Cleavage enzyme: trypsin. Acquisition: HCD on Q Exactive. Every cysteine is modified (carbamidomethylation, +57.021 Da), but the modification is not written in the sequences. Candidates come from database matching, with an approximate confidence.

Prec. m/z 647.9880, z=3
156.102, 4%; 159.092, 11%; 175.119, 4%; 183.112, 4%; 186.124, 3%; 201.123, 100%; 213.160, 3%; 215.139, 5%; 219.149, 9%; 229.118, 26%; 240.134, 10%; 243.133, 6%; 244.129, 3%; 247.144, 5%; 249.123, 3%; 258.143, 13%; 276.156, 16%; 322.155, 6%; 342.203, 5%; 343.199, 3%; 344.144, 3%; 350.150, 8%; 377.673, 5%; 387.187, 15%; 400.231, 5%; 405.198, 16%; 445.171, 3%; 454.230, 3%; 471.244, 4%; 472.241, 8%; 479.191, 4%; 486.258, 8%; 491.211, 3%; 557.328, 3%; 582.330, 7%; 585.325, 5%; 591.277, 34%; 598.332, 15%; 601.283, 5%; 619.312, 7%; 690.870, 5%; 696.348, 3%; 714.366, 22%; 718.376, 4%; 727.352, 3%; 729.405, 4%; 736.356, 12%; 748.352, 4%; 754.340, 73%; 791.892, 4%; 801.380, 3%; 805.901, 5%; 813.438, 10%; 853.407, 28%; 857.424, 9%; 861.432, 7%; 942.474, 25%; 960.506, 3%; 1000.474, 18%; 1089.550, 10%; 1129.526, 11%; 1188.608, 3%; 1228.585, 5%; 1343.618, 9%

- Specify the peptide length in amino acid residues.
  It contains 15 residues.

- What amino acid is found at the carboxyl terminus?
  Lysine [K].

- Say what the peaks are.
  276.156 is y_2 +EK | 405.198 is y_3 +E | 591.277 is y_4 +W | 754.340 is y_5 +Y | 377.673 is y_5++ | 853.407 is y_6 +V | 1000.474 is y_7 +F | 1129.526 is y_8 +E | 1228.585 is y_9 +V | 1343.618 is y_10 +D | 736.356 is y_11++ +K | 857.424 is y_13++ +LE | 229.118 is b_2 +DI | 342.203 is b_3 +L | 471.244 is b_4 +E | 714.366 is b_6 +KD | 813.438 is b_7 +V | 942.474 is b_8 +E | 1089.550 is b_9 +F | 1188.608 is b_10 +V | 258.143 is y_2-H2O | 387.187 is y_3-H2O | 727.352 is y_11-H2O++ | 696.348 is b_6-H2O | 201.123 is a_2 | 215.139 is internal LE-CO | 219.149 is internal FV-CO | 243.133 is internal LE | 244.129 is internal KD | 247.144 is internal FV | 322.155 is internal YW-CO | 343.199 is internal KDV | 344.144 is internal DVE | 350.150 is internal YW | 445.171 is internal WEE | 472.241 is internal EKDV | 479.191 is internal YWE | 486.258 is internal LEKD | 491.211 is internal DVEF | 159.092 is immonium W

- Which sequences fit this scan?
  * DILEKDVEFVYWEEK (confidence 0.99)

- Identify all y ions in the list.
  y2, y3, y4, y5, y6, y7, y8, y9, y10, y11 and y13.

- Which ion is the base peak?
  m/z: 201.123 | Ion: a_2 | Description: the first 2 residues (DI), charge 1+, minus CO

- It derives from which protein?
  Phosphoribosylformylglycinamidine synthase subunit PurQ (purQ, O67190), residues 23 to 37.